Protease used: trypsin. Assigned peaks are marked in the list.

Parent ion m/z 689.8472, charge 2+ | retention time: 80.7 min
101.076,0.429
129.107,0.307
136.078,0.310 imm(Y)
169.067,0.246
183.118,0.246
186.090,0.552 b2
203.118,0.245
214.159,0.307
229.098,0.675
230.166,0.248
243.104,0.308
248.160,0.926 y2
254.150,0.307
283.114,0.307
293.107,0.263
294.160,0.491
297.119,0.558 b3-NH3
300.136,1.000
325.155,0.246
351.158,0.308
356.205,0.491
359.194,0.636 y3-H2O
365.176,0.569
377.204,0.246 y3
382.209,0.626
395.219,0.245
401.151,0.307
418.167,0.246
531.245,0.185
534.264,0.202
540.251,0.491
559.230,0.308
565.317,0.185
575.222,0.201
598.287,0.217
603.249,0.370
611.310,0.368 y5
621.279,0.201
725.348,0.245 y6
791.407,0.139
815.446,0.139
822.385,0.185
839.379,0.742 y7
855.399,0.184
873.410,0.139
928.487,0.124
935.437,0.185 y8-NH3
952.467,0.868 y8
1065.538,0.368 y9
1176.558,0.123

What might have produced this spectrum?
ANQLLNNAYETK (0.99)

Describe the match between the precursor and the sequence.
A theoretical m/z of 689.8517 puts the error at -6.5 ppm.

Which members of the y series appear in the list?
y2, y3, y5, y6, y7, y8 and y9.

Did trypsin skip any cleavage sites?
There are none.

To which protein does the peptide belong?
4-hydroxythreonine-4-phosphate dehydrogenase (pdxA, A0AAE7P6I0, Helicobacter pylori), residues 46 to 57.